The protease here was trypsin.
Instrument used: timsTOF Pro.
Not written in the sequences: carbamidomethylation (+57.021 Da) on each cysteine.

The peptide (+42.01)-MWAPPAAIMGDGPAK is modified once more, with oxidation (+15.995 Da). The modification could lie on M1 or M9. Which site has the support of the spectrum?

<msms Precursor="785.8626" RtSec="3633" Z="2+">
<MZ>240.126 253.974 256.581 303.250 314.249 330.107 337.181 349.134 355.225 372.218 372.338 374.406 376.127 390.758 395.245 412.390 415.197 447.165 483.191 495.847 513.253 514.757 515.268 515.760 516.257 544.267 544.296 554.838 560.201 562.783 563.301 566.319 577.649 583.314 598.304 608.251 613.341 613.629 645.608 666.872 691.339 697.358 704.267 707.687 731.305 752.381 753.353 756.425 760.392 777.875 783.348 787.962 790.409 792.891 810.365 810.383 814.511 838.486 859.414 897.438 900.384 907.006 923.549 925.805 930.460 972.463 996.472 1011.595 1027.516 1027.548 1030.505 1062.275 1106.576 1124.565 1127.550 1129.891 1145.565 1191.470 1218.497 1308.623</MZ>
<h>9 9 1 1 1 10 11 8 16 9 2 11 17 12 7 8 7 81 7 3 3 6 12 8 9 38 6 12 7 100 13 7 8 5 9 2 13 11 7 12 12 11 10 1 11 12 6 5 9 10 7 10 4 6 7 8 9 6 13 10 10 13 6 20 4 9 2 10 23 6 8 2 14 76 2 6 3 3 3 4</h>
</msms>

The modification is assigned to M1: (+42.01)-M(+15.99)WAPPAAIMGDGPAK. b3+ at 447.165, y12++ at 562.783 and y12+ at 1124.565 can be matched with the modification on M1, but not with it on M9.

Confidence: 0.99
Fragment ions: 562.783 is y12++, 447.165 is b3+, 1124.565 is y12+, 544.267 is y6+, 1027.516 is y11+, 376.127 is b2+, 859.414 is y9+, 691.339 is y14++, 337.181 is internal-APPA, 372.218 is y4+, 598.304 is y13++, 783.348 is b7+, 930.460 is y10+